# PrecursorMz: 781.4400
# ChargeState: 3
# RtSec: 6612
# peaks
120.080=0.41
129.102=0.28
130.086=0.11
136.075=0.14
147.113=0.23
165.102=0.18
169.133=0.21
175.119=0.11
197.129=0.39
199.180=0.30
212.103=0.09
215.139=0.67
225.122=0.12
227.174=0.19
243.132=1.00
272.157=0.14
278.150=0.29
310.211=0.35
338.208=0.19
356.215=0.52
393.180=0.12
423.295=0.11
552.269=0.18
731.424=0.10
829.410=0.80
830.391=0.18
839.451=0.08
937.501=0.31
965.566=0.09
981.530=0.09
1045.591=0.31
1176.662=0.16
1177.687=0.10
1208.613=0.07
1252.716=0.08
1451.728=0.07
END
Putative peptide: ELLLPVLIKDHLEPPEIDMK (0.99)
Elemental formula: C108H180N24O31S
Monoisotopic mass: 2341.2967 Da
Error: +0.6 ppm
Intensity explained: 75%
From protein: Titin (Ttn, A0A8I5ZUN3)
Taxon: Rattus norvegicus
Observed mass: 2341.298 Da
Assignments:
b2+ 243.132
y7+ 829.410
a2+ 215.139
b3+ 356.215
PV internal 197.129
LPV internal 310.211
y16++ 937.501
LL-CO internal 199.180
y2+ 278.150
y1-H2O+ 129.102
y1+ 147.113
PV-CO internal 169.133
LL internal 227.174
b3-H2O+ 338.208
PPEID internal 552.269
y3+ 393.180
b2-H2O+ 225.122
LLPV internal 423.295
y1-NH3+ 130.086
y14++ 839.451
y12+ 1451.728
y10+ 1208.613

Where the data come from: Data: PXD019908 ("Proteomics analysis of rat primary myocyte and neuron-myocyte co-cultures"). Organism of origin: Rattus norvegicus. Proteolysis: trypsin. The experiment used Q Exactive as its mass spectrometer.